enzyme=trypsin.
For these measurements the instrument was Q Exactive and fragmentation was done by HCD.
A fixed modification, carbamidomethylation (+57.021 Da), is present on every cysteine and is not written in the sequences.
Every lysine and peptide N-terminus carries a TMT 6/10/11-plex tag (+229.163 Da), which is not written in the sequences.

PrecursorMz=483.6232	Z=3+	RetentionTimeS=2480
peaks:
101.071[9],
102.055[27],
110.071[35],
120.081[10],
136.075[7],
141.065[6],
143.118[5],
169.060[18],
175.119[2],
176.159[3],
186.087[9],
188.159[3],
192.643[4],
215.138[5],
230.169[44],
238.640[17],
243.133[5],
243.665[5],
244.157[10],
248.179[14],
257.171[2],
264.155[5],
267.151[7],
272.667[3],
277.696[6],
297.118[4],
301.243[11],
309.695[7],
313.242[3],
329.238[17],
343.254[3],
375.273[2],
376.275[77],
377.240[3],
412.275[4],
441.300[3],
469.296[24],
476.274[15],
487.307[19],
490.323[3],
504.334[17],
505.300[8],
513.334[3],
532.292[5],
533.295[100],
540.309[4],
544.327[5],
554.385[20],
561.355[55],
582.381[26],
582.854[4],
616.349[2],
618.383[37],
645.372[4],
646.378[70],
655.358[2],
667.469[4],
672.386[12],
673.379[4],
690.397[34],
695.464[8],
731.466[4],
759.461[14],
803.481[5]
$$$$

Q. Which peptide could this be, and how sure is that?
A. VM[+15.9949]GLIEGQK [99%]

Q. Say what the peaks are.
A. 101.071: Imm-Q, 102.055: Imm-E, 186.087: internal GQ, 215.138: internal IE-CO, 230.169: whole tag, 243.133: internal IE, 244.157: y2-NH3++, 272.667: y3-NH3++, 301.243: a1, 329.238: b1, 376.275: y1, 412.275: b2-CH4SO, 469.296: b3-CH4SO, 476.274: b2, 504.334: y2, 505.300: a3, 533.295: b3, 544.327: y3-NH3, 561.355: y3, 582.381: b4-CH4SO, 618.383: a4, 646.378: b4, 672.386: y4-H2O, 690.397: y4, 695.464: b5-CH4SO, 731.466: a5, 759.461: b5, 803.481: y5

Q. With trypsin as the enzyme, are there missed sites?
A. None.

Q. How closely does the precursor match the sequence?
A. With a calculated m/z of 483.6231, the error comes to +0.2 ppm.